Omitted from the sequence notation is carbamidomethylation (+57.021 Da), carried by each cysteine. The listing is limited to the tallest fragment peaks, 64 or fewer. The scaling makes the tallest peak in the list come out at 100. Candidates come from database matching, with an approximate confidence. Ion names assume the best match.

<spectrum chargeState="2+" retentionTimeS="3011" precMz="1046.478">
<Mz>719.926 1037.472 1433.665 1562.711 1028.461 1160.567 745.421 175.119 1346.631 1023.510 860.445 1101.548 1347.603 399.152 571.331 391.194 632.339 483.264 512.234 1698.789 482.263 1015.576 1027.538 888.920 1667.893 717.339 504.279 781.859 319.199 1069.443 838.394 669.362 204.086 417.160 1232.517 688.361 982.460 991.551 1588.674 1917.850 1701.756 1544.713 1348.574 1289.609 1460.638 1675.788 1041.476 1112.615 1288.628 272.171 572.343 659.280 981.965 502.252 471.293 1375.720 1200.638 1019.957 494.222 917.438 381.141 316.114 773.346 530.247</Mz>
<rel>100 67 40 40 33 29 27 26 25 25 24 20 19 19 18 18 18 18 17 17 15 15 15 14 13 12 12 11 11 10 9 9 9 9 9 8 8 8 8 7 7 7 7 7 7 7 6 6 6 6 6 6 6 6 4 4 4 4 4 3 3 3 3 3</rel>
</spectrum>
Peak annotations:
m/z 175.12: y_1 +R
m/z 391.19: y_3 +TD
m/z 504.28: y_4 +I
m/z 632.34: y_5 +Q
m/z 745.42: y_6 +I
m/z 860.45: y_7 +D
m/z 1023.51: y_8 +Y
m/z 1160.57: y_9 +H
m/z 1289.61: y_10 +E
m/z 1346.63: y_11 +G
m/z 1433.67: y_12 +S
m/z 717.34: y_12^2
m/z 1562.71: y_13 +E
m/z 781.86: y_13^2
m/z 1675.79: y_14 +I
m/z 838.39: y_14^2
m/z 888.92: y_15^2 +T
m/z 981.97: y_17^2 +GE
m/z 316.11: b_3 +EGE
m/z 417.16: b_4 +T
m/z 530.25: b_5 +I
m/z 659.28: b_6 +E
m/z 1069.44: b_10
m/z 1232.52: b_11 +Y
m/z 1460.64: b_13 +DI
m/z 1588.67: b_14 +Q
m/z 1701.76: b_15 +I
m/z 1917.85: b_17 +TD
m/z 1544.71: y_13-H2O
m/z 773.35: y_13-NH3^2
m/z 399.15: b_4-H2O
m/z 512.23: b_5-H2O
m/z 502.25: a_5
m/z 1037.47: precursor-H2O^2
m/z 982.46: y_17^2 13C
Putative peptide: EGETIESGEHYDIQITDR (confidence 0.99)
Formula: C87H134N24O36
Intensity explained: 58%
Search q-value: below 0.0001
Neutral mass: 2090.941 Da
Stretches of unproven order: G2-E3, T16-D17

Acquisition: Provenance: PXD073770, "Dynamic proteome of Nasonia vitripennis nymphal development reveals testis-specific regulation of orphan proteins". The specimen is from Nasonia vitripennis. Proteins were digested with trypsin. Which instrument? Q Exactive HF.